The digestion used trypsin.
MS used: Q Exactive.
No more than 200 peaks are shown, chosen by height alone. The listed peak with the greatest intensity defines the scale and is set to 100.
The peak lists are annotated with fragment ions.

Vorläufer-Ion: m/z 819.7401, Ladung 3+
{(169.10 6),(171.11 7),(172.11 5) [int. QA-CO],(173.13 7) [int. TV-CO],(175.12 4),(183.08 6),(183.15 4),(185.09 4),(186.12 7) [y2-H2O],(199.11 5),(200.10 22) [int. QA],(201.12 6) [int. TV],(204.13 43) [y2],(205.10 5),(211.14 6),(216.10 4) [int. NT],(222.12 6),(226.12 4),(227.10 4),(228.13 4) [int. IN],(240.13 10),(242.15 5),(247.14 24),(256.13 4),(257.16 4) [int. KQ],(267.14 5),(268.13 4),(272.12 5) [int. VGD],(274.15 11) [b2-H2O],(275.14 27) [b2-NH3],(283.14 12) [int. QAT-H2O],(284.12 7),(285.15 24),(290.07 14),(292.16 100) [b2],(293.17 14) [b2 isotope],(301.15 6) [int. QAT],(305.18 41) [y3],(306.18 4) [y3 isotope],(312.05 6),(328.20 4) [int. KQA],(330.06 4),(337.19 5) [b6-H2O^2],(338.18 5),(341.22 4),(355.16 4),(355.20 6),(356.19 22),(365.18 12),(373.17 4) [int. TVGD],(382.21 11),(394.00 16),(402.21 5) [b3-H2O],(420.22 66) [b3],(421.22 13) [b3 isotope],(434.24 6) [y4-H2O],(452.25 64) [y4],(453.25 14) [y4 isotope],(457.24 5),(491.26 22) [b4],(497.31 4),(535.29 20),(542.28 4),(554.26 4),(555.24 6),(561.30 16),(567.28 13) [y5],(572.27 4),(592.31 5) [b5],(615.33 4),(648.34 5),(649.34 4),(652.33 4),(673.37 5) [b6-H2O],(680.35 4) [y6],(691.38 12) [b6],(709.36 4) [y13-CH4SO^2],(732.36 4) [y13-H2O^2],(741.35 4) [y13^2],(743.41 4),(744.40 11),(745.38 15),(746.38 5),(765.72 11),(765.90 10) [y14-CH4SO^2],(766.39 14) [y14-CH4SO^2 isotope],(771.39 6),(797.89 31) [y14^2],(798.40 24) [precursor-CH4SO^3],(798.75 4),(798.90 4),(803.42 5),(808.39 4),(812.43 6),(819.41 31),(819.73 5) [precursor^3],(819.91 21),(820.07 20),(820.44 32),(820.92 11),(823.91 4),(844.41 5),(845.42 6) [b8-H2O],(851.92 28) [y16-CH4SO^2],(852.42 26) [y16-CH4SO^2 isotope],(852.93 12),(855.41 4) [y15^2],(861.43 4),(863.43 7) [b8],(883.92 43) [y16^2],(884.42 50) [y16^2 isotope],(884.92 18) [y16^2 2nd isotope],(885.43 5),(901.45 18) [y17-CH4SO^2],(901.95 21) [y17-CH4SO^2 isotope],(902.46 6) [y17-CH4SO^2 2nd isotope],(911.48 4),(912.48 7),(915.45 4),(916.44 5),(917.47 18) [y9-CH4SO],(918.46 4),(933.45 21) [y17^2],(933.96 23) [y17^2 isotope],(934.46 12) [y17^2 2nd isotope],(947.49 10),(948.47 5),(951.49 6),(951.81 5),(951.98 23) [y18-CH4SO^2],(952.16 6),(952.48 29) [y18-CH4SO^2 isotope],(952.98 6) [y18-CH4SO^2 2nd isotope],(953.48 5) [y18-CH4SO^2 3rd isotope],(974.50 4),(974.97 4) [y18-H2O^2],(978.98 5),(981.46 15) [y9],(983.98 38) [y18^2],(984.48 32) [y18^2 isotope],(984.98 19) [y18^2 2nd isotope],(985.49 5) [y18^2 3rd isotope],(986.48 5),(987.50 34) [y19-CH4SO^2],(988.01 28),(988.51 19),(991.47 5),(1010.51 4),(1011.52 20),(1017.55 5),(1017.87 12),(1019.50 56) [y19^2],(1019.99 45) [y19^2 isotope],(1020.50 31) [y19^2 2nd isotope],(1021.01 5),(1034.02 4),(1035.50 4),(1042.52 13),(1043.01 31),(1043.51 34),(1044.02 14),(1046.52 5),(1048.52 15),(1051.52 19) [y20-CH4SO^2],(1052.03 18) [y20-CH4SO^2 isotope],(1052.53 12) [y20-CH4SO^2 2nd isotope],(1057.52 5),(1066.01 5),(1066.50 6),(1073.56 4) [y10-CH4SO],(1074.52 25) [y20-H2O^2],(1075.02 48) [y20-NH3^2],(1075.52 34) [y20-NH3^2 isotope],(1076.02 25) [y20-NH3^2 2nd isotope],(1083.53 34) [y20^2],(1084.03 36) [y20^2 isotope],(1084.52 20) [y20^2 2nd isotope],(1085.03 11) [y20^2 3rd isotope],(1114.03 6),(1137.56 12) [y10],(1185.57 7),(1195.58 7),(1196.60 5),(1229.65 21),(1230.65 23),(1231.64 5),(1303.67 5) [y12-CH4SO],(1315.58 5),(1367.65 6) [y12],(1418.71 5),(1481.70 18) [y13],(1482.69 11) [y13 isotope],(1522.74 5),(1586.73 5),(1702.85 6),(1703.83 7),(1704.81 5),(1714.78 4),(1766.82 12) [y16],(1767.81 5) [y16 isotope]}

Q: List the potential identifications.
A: YKQATVGDINTERPGM[Oxidation]LDFTGK
Certainty: almost certain

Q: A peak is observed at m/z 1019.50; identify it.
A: The ion y19^2 accounts for m/z 1019.50: the last 19 residues (ATVGDINTERPGMLDFTGK), charge 2+.